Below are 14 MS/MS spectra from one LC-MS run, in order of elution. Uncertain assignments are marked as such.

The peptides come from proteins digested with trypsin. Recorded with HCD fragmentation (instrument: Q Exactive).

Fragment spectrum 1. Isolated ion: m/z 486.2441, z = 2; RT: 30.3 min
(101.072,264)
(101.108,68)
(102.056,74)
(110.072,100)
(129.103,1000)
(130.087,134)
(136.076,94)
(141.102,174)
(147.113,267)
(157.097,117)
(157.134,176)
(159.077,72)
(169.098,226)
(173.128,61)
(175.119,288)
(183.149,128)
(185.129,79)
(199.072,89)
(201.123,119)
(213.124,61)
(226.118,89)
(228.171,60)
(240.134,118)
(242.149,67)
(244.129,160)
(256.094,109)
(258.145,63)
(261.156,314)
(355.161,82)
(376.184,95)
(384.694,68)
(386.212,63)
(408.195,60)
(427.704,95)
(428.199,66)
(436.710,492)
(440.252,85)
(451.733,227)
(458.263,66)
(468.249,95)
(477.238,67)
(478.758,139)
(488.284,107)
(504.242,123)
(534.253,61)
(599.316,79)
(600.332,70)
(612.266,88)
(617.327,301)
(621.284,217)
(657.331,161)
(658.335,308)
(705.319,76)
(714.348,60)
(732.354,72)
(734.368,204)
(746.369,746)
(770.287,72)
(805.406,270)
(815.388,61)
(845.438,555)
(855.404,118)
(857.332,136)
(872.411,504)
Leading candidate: VGTD(-18.01)IQDNK
Estimated confidence: 0.70
Competing matches: VGT(-18.01)DIQDNK 0.15
Labelled peaks for the leading candidate:
- y1+, 147.11
- y2+, 261.16
- y3+, 376.18
- y4+, 504.24
- y5+, 617.33
- y6+, 714.35
- y7+, 815.39
- y7++, 408.20
- y8+, 872.41
- y8++, 436.71
- b2+, 157.10
- b3+, 258.15
- b4+, 355.16
- b5+, 468.25
- y1-NH3+, 130.09
- y2-NH3+, 244.13
- y5-H2O+, 599.32
- y8-H2O++, 427.70
- y8-NH3++, 428.20
- b3-H2O+, 240.13
- a2+, 129.10
- a5+, 440.25
- precursor-H2O++, 477.24
- int. GT, 159.08
- int. TD(-18.01), 199.07
- int. IQ, 242.15
- int. GTD(-18.01), 256.09
- immonium Q, 101.07
- immonium K, 101.11

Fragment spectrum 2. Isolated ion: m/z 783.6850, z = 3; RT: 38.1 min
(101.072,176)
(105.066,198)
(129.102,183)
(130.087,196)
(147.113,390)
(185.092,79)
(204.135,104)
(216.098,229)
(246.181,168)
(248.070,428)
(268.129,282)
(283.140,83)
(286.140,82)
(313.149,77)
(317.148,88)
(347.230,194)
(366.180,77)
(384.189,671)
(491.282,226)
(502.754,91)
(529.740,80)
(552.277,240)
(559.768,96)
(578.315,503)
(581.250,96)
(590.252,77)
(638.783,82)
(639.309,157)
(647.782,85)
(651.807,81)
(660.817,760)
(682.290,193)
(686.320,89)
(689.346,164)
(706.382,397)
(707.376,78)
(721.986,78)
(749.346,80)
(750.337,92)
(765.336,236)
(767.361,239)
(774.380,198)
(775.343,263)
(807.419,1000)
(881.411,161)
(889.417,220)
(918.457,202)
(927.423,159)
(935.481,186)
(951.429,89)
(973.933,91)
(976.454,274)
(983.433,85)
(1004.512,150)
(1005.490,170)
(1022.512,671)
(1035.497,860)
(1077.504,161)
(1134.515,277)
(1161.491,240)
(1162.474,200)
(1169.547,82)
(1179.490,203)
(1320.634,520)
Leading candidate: no peptide assigned

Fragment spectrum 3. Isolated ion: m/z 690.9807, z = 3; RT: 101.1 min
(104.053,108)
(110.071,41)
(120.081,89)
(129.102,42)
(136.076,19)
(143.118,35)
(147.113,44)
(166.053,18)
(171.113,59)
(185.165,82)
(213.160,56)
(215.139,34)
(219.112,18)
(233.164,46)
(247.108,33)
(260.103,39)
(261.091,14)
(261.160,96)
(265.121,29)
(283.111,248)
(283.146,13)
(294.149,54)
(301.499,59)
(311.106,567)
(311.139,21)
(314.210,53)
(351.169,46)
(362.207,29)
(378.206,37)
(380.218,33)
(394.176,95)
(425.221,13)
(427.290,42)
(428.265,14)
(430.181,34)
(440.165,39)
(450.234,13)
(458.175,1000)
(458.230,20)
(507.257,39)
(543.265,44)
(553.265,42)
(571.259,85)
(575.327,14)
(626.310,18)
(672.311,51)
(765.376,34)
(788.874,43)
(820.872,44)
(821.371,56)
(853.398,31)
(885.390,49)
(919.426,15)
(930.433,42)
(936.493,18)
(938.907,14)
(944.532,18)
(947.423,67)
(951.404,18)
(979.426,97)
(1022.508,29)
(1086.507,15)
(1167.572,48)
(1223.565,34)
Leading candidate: LGMESC(+57.02)GIHETTFNSIM(+15.99)K
Estimated confidence: 0.90
Competing matches: none found
Formula: C86H139N23O30S3
Specificity: one end was not made by the enzyme
Labelled peaks:
- y1+, 147.11
- y2+, 294.15
- y9+, 1086.51
- y10+, 1223.57
- y14++, 820.87
- y15++, 885.39
- y17++, 979.43
- b2+, 171.11
- y1-H2O+, 129.10
- y9-CH4SO+, 1022.51
- y14-CH4SO++, 788.87
- y15-CH4SO++, 853.40
- y17-CH4SO++, 947.42
- a2+, 143.12
- immonium M, 104.05
- immonium H, 110.07
- immonium F, 120.08
- y14++ isotope, 821.37

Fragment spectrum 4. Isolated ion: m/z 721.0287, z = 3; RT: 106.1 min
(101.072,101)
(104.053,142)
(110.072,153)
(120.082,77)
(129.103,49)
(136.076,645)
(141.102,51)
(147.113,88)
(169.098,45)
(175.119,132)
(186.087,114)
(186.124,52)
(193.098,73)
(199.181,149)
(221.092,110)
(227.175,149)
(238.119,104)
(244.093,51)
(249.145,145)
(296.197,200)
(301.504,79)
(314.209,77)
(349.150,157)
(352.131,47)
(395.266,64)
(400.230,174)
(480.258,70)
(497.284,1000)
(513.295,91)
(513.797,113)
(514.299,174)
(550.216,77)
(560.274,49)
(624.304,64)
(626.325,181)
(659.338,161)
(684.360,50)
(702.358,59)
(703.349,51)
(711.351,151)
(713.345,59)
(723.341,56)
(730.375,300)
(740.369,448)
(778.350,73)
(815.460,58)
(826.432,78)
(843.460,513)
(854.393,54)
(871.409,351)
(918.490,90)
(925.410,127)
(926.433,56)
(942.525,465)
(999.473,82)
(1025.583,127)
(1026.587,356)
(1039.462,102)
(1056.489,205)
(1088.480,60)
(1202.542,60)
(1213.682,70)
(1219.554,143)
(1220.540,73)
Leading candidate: (+57.02)-DATSKVALVYGQMNEPPGAR
Estimated confidence: 0.35
Competing matches: DATSK(+57.02)VALVYGQMNEPPGAR 0.20; D(+57.02)ATSKVALVYGQMNEPPGAR 0.10
Labelled peaks for the leading candidate:
- y1+, 175.12
- y4+, 400.23
- y5+, 497.28
- y5++, 249.15
- y6+, 626.33
- y7+, 740.37
- y8+, 871.41
- y9+, 999.47
- y10+, 1056.49
- y11+, 1219.55
- b2+, 244.09
- b6+, 659.34
- b7+, 730.38
- b8+, 843.46
- b9+, 942.53
- y5-NH3+, 480.26
- y7-NH3+, 723.34
- y10-NH3+, 1039.46
- b7-NH3+, 713.35
- b8-NH3+, 826.43
- b13-H2O++, 702.36
- a8+, 815.46
- int. GQ, 186.09
- int. YG-CO, 193.10
- int. YG, 221.09
- int. YGQ, 349.15
- immonium Q, 101.07
- immonium M, 104.05
- immonium Y, 136.08

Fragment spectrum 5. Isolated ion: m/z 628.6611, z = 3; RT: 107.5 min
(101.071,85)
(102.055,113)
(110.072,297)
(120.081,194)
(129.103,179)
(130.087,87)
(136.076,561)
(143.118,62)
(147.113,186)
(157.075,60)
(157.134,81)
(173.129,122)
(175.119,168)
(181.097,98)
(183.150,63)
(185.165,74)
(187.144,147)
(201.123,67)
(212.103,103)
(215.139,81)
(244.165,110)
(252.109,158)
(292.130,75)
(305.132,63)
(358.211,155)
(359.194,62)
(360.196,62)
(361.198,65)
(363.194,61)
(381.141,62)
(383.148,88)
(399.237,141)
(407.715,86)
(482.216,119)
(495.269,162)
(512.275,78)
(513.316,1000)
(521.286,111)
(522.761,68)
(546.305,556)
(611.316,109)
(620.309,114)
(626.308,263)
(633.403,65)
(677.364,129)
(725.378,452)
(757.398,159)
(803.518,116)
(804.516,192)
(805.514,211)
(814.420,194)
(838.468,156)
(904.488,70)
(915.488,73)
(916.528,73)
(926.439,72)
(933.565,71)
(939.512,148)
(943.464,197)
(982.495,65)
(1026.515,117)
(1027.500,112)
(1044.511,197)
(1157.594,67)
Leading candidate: RLEFPNGETIVMHNPK isolated at M+2
Estimated confidence: 0.99
Competing matches: none found
Formula: C83H132N24O24S
Labelled peaks:
- y1+, 147.11
- y2+, 244.17
- y3+, 358.21
- y4+, 495.27
- y5+, 626.31
- y6+, 725.38
- y6++, 363.19
- y7+, 838.47
- y8+, 939.51
- y11++, 620.31
- b3+, 399.24
- b4+, 546.31
- b6+, 757.40
- b7+, 814.42
- b7++, 407.72
- b8+, 943.46
- b9+, 1044.51
- b9++, 522.76
- b10+, 1157.59
- y1-H2O+, 129.10
- y1-NH3+, 130.09
- b8-NH3+, 926.44
- b9-H2O+, 1026.52
- int. TI-CO, 187.14
- int. PN, 212.10
- int. TI, 215.14
- int. HN, 252.11
- int. MHN, 383.15
- int. VMHN, 482.22
- immonium E, 102.06
- immonium H, 110.07
- immonium F, 120.08

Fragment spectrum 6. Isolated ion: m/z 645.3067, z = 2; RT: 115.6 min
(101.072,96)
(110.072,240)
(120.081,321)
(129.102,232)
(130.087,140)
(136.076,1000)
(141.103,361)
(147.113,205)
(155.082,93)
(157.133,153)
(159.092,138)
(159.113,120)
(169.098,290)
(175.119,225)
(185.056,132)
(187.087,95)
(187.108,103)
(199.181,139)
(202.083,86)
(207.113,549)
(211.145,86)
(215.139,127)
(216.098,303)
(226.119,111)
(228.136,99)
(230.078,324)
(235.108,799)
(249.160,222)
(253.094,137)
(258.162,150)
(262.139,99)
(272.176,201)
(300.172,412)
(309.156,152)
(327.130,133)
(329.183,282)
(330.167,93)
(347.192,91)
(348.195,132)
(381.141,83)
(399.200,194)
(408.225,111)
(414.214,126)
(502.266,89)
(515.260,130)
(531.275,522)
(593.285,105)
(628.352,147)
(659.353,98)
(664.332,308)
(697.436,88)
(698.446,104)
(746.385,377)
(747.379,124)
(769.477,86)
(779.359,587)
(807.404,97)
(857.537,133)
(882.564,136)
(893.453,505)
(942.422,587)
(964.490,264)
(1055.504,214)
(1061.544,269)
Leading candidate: YALYDASFET(-18.01)K
Estimated confidence: 0.35
Competing matches: YALYDAS(-18.01)FETK 0.30; YALYDASFE(-18.01)TK 0.20
Labelled peaks for the leading candidate:
- y1+, 147.11
- y6+, 664.33
- y7+, 779.36
- y8+, 942.42
- y9+, 1055.50
- b2+, 235.11
- b3+, 348.20
- y1-H2O+, 129.10
- y1-NH3+, 130.09
- a2+, 207.11
- immonium F, 120.08
- immonium Y, 136.08

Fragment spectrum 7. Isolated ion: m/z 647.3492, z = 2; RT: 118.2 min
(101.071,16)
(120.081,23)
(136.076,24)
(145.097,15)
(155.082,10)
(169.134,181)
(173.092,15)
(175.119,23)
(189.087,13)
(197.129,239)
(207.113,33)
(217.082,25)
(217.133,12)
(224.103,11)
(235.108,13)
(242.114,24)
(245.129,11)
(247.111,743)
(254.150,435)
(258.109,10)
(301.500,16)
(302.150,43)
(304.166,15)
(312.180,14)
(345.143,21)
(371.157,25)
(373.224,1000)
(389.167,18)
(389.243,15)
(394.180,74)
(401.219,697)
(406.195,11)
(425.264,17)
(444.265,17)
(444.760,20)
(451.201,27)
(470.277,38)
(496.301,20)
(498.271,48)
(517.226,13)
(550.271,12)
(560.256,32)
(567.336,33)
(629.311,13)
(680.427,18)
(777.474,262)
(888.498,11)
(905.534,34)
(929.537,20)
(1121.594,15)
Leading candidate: ATSEQPIAALHR
Estimated confidence: 0.90
Competing matches: none found
Formula: C55H92N18O18
Specificity: one end was not made by the enzyme
Labelled peaks:
- y1+, 175.12
- y2+, 312.18
- y3+, 425.26
- y4+, 496.30
- y5+, 567.34
- y6+, 680.43
- y7+, 777.47
- y7++, 389.24
- y8+, 905.53
- b2+, 173.09
- b4+, 389.17
- b5+, 517.23
- y8-NH3+, 888.50
- y8-NH3++, 444.76
- b2-H2O+, 155.08
- b3-H2O+, 242.11
- b4-H2O+, 371.16
- a2+, 145.10
- immonium Q, 101.07

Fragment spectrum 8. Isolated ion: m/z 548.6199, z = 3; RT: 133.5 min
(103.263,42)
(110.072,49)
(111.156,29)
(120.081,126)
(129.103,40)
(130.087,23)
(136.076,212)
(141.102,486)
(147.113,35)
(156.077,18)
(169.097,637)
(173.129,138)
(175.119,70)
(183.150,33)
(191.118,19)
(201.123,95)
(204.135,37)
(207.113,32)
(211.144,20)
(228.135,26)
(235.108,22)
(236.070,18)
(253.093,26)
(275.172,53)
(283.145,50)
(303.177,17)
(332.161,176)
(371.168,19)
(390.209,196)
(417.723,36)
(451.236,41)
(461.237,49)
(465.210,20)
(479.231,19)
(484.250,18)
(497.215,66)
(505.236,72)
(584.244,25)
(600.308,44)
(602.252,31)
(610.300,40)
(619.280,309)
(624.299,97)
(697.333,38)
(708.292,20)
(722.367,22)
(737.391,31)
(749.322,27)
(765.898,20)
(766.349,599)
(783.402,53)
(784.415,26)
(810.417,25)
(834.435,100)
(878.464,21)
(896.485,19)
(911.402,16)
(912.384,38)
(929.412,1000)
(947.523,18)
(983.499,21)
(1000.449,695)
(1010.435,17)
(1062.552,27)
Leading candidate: ISPFHDIPLYADAGK
Estimated confidence: 0.99
Competing matches: none found
Formula: C77H114N18O22
Specificity: one end was not made by the enzyme
Labelled peaks:
- y1+, 147.11
- y2+, 204.14
- y3+, 275.17
- y5+, 461.24
- y6+, 624.30
- y7+, 737.39
- y8+, 834.44
- y8++, 417.72
- y9+, 947.52
- y10+, 1062.55
- y11++, 600.31
- y13++, 722.37
- b2+, 201.12
- b6+, 697.33
- b7+, 810.42
- y1-H2O+, 129.10
- y1-NH3+, 130.09
- a2+, 173.13
- immonium H, 110.07
- immonium F, 120.08
- immonium Y, 136.08

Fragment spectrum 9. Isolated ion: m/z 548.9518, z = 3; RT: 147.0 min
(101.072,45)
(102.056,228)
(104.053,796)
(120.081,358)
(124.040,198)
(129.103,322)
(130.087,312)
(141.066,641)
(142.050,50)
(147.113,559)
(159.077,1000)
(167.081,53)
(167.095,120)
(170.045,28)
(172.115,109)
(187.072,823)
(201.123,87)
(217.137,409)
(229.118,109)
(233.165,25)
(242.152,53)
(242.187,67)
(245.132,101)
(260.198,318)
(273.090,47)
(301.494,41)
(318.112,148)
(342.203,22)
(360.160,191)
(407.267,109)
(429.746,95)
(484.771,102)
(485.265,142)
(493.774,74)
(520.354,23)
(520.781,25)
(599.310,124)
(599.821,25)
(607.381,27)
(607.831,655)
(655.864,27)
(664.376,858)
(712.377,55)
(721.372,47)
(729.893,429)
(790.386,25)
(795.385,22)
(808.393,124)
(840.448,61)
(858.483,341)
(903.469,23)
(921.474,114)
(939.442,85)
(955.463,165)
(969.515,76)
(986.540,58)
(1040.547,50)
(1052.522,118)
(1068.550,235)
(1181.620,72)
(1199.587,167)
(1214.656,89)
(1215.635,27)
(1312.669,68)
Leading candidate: GEMLDLQH(+57.02)GSLFLK
Estimated confidence: 0.75
Competing matches: none found
Labelled peaks:
- y1+, 147.11
- y2+, 260.20
- y3+, 407.27
- y4+, 520.35
- y5+, 607.38
- y7+, 858.48
- y7++, 429.75
- y8+, 986.54
- y8++, 493.77
- y10+, 1214.66
- y10++, 607.83
- y11++, 664.38
- y12++, 729.89
- b2+, 187.07
- b3+, 318.11
- y1-H2O+, 129.10
- y1-NH3+, 130.09
- y2-H2O+, 242.19
- y8-NH3+, 969.52
- y8-H2O++, 484.77
- y8-NH3++, 485.27
- y11-NH3++, 655.86
- a2+, 159.08
- int. SL, 201.12
- int. ML-CO, 217.14
- int. LD, 229.12
- int. LQ, 242.15
- int. ML, 245.13
- int. LDL, 342.20
- int. MLD, 360.16
- immonium Q, 101.07
- immonium E, 102.06
- immonium M, 104.05
- immonium F, 120.08

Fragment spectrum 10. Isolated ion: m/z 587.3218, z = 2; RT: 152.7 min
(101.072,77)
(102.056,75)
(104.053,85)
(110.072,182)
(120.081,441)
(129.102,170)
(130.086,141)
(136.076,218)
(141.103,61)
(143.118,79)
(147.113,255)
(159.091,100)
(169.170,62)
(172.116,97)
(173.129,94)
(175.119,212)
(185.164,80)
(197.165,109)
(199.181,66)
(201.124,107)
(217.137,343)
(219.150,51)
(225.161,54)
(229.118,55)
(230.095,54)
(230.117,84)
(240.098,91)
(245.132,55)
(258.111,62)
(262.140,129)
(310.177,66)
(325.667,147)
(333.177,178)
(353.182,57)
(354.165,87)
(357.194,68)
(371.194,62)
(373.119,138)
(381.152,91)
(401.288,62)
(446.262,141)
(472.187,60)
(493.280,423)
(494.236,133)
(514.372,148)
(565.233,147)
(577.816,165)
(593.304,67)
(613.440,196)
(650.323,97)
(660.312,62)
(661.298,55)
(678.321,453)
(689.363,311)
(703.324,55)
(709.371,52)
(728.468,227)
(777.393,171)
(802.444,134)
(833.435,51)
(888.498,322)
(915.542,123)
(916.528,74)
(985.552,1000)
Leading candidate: QELLGWLADK isolated at M+1
Estimated confidence: 0.99
Competing matches: none found
Formula: C54H85N13O16
Labelled peaks:
- y1+, 147.11
- y2+, 262.14
- y3+, 333.18
- y4+, 446.26
- y6+, 689.36
- y7+, 802.44
- b2+, 258.11
- b3+, 371.19
- y1-H2O+, 129.10
- y1-NH3+, 130.09
- b2-H2O+, 240.10
- b3-H2O+, 353.18
- b3-NH3+, 354.17
- b6-H2O+, 709.37
- a1+, 101.07
- a2+, 230.12
- precursor-H2O++, 577.82
- int. LGW, 357.19
- immonium E, 102.06
- immonium W, 159.09

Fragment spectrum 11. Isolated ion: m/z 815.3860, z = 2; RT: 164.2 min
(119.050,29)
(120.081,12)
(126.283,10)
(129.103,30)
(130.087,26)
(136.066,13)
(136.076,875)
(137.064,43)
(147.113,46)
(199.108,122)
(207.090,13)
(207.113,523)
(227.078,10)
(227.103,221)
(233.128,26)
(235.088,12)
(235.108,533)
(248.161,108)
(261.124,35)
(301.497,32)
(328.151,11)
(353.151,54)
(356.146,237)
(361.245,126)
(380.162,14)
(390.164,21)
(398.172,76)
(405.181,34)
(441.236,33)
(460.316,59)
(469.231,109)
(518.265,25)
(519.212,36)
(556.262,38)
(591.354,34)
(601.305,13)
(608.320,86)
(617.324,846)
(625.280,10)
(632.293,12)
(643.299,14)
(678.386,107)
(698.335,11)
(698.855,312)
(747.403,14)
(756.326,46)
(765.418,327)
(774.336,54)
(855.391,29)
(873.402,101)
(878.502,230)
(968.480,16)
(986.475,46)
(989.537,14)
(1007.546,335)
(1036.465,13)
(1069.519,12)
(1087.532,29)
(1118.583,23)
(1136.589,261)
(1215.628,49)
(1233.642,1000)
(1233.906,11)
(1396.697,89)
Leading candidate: C(+57.02)FSPEEISSMVLTK isolated at M+2
Estimated confidence: 0.90
Competing matches: none found
Formula: C70H114N16O24S2
Labelled peaks:
- y1+, 147.11
- y2+, 248.16
- y3+, 361.25
- y4+, 460.32
- y5+, 591.35
- y6+, 678.39
- y7+, 765.42
- y8+, 878.50
- y9+, 1007.55
- y10+, 1136.59
- y11+, 1233.64
- y11++, 617.32
- y1-H2O+, 129.10
- y1-NH3+, 130.09
- y7-H2O+, 747.40
- y9-H2O+, 989.54
- y10-H2O+, 1118.58
- y11-H2O+, 1215.63
- y11-H2O++, 608.32
- int. PE-CO, 199.11
- int. FS-CO, 207.11
- int. PE, 227.10
- int. FS, 235.11
- int. PEE, 356.15
- int. SSMV, 405.18
- int. PEEI, 469.23
- int. PEEIS, 556.26
- immonium F, 120.08

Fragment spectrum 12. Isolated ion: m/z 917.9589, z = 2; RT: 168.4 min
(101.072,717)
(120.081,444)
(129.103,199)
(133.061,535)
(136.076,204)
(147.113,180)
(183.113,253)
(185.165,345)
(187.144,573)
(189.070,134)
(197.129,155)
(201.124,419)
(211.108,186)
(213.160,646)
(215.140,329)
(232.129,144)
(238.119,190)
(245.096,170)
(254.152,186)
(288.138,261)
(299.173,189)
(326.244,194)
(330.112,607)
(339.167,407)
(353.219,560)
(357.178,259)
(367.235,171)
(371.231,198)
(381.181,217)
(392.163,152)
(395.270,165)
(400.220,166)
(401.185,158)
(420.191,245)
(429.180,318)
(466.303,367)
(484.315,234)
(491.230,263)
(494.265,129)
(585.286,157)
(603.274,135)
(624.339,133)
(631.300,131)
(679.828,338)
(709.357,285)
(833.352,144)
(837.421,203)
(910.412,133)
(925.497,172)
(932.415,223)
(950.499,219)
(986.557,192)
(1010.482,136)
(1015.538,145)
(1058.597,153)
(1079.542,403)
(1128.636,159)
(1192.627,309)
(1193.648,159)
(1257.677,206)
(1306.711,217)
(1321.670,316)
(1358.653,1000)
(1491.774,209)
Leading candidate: VIISAPSADAPM(+15.99)FVMGVN
Estimated confidence: 0.85
Competing matches: none found
Formula: C81H131N19O25S2
Specificity: one end was not made by the enzyme
Labelled peaks:
- y1+, 133.06
- y2+, 232.13
- y4+, 420.19
- y8+, 910.41
- b2+, 213.16
- b3+, 326.24
- b5+, 484.32
- b10+, 925.50
- b4-H2O+, 395.27
- b5-H2O+, 466.30
- a2+, 185.17
- int. VMG, 288.14
- int. PM(+15.99)F, 392.16
- int. PM(+15.99)FV, 491.23
- immonium F, 120.08

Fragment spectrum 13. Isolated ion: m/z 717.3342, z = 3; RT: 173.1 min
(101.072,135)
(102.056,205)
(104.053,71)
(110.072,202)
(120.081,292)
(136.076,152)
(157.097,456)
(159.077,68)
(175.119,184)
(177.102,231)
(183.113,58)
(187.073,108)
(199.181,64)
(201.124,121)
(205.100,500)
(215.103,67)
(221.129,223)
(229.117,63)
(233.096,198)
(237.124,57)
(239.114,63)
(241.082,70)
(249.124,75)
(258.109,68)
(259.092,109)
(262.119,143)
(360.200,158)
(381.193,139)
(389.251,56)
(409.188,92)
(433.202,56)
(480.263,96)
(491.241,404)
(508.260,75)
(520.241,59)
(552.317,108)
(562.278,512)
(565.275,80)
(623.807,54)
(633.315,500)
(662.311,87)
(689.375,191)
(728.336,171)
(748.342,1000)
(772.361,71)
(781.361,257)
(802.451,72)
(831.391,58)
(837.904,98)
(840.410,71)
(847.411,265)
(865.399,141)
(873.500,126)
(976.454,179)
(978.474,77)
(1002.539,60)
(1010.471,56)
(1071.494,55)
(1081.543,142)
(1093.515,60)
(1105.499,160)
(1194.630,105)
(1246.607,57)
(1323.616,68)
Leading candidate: GFGFVTYSSVEEVDAAMNAR
Estimated confidence: 0.99
Competing matches: none found
Formula: C94H140N24O32S
Labelled peaks:
- y1+, 175.12
- y3+, 360.20
- y4+, 491.24
- y5+, 562.28
- y6+, 633.32
- y7+, 748.34
- y8+, 847.41
- y9+, 976.45
- y10+, 1105.50
- b2+, 205.10
- b3+, 262.12
- b4+, 409.19
- b5+, 508.26
- b7+, 772.36
- a2+, 177.10
- a4+, 381.19
- a5+, 480.26
- int. DA-CO, 159.08
- int. VT-H2O, 183.11
- int. DA, 187.07
- int. VT, 201.12
- int. VD, 215.10
- int. VE, 229.12
- int. EE-H2O, 241.08
- int. DAA, 258.11
- int. EE, 259.09
- immonium E, 102.06
- immonium M, 104.05
- immonium F, 120.08
- immonium Y, 136.08

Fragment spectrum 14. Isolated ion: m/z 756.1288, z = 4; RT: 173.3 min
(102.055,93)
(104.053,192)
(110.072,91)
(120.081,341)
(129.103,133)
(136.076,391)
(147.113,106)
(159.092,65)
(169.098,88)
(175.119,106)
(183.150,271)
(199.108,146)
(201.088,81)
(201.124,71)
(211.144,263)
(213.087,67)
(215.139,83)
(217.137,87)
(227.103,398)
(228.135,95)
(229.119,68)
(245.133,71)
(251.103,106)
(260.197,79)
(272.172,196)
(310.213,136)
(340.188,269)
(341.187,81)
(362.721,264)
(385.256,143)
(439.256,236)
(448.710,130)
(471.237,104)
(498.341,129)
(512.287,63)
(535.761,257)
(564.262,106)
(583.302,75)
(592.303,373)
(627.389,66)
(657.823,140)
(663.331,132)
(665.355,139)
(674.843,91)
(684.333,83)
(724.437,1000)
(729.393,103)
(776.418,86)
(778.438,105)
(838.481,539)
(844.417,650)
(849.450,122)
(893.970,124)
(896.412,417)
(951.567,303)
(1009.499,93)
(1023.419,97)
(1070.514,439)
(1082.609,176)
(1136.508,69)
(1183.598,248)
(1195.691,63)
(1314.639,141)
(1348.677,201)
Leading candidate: YASIC(+57.02)QQN(+0.98)GLVPIVEPEILPDGDHDLK
Estimated confidence: 0.80
Competing matches: none found
Labelled peaks:
- y1+, 147.11
- y2+, 260.20
- y4+, 512.29
- y6+, 684.33
- y8+, 896.41
- y8++, 448.71
- y9+, 1009.50
- y12+, 1348.68
- y12++, 674.84
- y16++, 893.97
- b9+, 1023.42
- b10+, 1136.51
- y1-H2O+, 129.10
- immonium E, 102.06
- immonium H, 110.07
- immonium Y, 136.08